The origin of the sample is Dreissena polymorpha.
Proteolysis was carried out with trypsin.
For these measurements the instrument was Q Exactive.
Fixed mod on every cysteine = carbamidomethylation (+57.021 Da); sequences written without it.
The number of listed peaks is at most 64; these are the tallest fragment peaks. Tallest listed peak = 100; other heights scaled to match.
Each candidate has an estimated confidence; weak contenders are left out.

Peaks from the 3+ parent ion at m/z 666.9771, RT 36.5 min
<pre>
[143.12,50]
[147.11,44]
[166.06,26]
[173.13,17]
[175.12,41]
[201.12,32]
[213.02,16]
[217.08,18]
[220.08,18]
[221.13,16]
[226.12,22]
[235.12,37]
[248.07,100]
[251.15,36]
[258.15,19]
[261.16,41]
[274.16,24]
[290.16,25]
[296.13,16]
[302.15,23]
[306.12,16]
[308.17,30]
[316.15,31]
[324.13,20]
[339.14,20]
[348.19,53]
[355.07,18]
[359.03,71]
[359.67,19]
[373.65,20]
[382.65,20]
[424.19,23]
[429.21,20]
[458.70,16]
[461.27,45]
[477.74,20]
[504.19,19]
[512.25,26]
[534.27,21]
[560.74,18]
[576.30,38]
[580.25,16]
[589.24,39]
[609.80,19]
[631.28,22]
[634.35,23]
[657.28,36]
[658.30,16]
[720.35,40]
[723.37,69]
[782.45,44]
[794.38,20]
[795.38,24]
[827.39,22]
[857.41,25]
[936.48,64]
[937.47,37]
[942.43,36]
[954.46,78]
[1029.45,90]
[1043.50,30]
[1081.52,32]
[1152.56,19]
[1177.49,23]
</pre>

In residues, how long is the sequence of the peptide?
Its length is 19 residues.

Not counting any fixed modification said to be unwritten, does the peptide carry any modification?
Negative.

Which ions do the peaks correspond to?
723.37: y6+; 936.48: y9+; 348.19: y3+; 143.12: a2+; 461.27: y4+; 147.11: y1+; 261.16: y2+; 589.24: b12++; 576.30: y5+; 316.15: b6++; 308.17: b3+; 290.16: b3-H2O+; 424.19: b8++; 1177.49: b12+; 1152.56: y11+; 359.67: b7++; 560.74: b11++; 458.70: b9-H2O++; 580.25: b12-H2O++

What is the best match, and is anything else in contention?
1. GIHGEHSESEGGVFDLSNK: 99%
Likely interfering peptide: SCMPHWMQQK, 2+, precursor 666.79. Ions: 248.07: b2+; 534.27: y4+; 720.35: y5+; 857.41: y6+; 954.46: y7+